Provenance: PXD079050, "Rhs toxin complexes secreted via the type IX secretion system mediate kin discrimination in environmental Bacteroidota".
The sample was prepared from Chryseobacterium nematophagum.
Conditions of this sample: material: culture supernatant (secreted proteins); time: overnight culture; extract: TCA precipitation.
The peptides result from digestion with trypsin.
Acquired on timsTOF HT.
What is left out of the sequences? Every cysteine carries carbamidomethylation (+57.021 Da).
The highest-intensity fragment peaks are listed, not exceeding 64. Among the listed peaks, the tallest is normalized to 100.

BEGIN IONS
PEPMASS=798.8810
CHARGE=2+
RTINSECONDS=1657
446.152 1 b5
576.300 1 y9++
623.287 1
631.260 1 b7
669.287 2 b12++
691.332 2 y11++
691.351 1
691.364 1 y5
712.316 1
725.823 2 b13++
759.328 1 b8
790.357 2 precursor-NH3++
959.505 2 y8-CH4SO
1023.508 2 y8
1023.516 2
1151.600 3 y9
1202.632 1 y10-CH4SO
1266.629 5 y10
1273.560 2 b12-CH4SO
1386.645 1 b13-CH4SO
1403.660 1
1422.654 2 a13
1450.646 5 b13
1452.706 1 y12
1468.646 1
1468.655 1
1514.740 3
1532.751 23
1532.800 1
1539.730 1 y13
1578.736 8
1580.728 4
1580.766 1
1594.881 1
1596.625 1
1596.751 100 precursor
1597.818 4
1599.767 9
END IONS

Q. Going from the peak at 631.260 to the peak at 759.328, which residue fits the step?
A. The gap comes to 128.068. The residue that fits is glutamine (Q), residue mass 128.059.

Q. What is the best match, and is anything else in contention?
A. GSADDKGQFFM(ox)HLK
Chance of being right: 99%

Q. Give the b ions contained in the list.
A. b5, b7, b8, b12 and b13.